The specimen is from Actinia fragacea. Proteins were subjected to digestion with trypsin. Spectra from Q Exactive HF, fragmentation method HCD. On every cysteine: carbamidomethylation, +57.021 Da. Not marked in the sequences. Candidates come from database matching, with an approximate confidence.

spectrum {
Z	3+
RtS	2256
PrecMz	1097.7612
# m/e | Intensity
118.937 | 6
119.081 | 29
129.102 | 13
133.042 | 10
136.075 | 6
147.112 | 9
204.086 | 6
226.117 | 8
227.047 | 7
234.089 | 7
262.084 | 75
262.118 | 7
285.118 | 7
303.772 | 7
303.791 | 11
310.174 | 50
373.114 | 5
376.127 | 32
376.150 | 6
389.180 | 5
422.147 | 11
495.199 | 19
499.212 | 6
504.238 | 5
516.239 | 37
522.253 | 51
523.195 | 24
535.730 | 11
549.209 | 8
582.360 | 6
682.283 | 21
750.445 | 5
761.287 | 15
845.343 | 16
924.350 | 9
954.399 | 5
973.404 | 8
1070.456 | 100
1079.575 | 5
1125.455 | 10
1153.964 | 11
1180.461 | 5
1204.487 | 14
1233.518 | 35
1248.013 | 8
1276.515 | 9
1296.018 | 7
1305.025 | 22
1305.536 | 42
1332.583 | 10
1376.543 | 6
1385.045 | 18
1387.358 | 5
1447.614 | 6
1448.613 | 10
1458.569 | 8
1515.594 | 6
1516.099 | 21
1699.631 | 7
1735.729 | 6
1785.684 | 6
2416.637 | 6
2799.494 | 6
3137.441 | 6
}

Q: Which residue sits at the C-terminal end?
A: Lysine (K).

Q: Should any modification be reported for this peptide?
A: No, none to report.

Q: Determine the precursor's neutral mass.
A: (m/z − 1.00728) × 3 = 3290.262 Da.

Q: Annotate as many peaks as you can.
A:
147.112  y(1)
310.174  y(2)
522.253  y(4)
682.283  y(5)
845.343  y(6)
973.404  y(7)
1070.456  y(8)
535.730  y(8)^2
1233.518  y(9)
1332.583  y(10)
1447.614  y(11)
1735.729  y(13)
954.399  y(15)^2
1125.455  y(20)^2
1153.964  y(21)^2
1204.487  y(22)^2
1248.013  y(23)^2
1276.515  y(24)^2
1305.025  y(25)^2
1385.045  y(26)^2
1458.569  y(27)^2
1515.594  y(28)^2
262.084  b(2)
376.127  b(3)
523.195  b(4)
129.102  y(1)-H2O
504.238  y(4)-H2O
1296.018  y(25)-H2O^2
1376.543  y(26)-NH3^2
234.089  a(2)
495.199  a(4)
226.117  internal PQ
262.118  internal NF
373.114  internal CPD
376.150  internal PDY
389.180  internal YPQ
422.147  internal CNF
549.209  internal PQYC
761.287  internal PQYCPD
133.042  imm(C(cam))
136.075  imm(Y)
1305.536  y(25)^2 iso1
1448.613  y(11) iso1

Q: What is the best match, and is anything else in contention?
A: {"TCNFCGGSTGGGGGNGDCKDVYPQYCPDYK": 0.99}

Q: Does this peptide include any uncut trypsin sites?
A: 1: after K19.

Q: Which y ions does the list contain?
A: y1, y2, y4, y5, y6, y7, y8, y9, y10, y11, y13, y15, y20, y21, y22, y23, y24, y25, y26, y27 and y28.

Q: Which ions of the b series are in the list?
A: b2, b3 and b4.